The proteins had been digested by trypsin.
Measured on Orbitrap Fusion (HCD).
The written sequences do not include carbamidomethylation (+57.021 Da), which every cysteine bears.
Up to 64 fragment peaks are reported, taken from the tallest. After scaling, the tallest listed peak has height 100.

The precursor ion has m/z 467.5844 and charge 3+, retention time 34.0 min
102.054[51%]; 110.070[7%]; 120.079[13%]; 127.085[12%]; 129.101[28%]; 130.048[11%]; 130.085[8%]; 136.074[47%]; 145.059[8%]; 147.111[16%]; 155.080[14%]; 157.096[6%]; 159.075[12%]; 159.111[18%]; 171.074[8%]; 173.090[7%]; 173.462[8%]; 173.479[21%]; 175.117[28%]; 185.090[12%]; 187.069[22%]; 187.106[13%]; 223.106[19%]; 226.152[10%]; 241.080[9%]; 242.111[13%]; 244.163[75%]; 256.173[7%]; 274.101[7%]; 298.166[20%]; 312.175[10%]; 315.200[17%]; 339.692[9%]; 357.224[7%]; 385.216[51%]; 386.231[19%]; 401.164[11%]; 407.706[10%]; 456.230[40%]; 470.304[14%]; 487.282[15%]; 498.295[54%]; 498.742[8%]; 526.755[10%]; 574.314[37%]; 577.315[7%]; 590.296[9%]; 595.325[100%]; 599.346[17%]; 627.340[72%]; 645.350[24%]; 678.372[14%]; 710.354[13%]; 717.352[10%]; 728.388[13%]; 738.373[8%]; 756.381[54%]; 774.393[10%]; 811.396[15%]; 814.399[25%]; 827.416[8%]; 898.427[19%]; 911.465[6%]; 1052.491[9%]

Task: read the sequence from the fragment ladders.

The uncharged mass of the precursor at m/z 467.5844 (3+) is 1399.731 Da.

Take water plus a proton (19.018) as the start and read the y series from the C-terminus:
y1 147.111: +128.093 = K
y2 244.163: +97.052 = P
y3 315.200: +71.037 = A
y4 386.231: +71.031 = A
y5 487.282: +101.051 = T
y6 574.314: +87.032 = S
y7 645.350: +71.036 = A
y8 774.393: +129.043 = E
Subtract the last y ion from the whole peptide (MH+): 626.35 = a stretch of undetermined residues

The b series is read from the N-terminus and starts from a proton (1.007):
b2 256.173: +255.166 = a gap (could be R + V, in either order)
b3 385.216: +129.043 = E
b4 498.295: +113.079 = L/I
b5 627.340: +129.045 = E
b6 756.381: +129.041 = E
b7 827.416: +71.035 = A

Reading, N- to C-terminus: <255.166>ELEEASTAAPK (unresolved stretches are given as masses). L = Leu or Ile.

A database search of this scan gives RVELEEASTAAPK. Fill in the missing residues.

RV accounts for the 255.166 gap (calc. 255.170).
Calculated mass 1399.731 Da; observed 1399.731 Da.

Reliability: 99%
Matched peaks:
ion	m/z
imm E	102.054
b2-NH3++	120.079
y1-H2O+	129.101
y1-NH3+	130.085
y1+	147.111
y2-H2O+	226.152
y2+	244.163
b2+	256.173
y3+	315.200
a3+	357.224
b3+	385.216
y4+	386.231
a4+	470.304
y5+	487.282
b4+	498.295
y6+	574.314
a5+	599.346
b5+	627.340
y7+	645.350
a6+	728.388
b6-H2O+	738.373
b6+	756.381
y8+	774.393
b7+	827.416
Another precursor seems to contribute: VSYGPSTDPSVHR/3 at m/z 467.90, with y1+ 175.117, b2+ 187.106, y2+ 312.175, y5+ 595.325, y6+ 710.354, y7+ 811.396, y8+ 898.427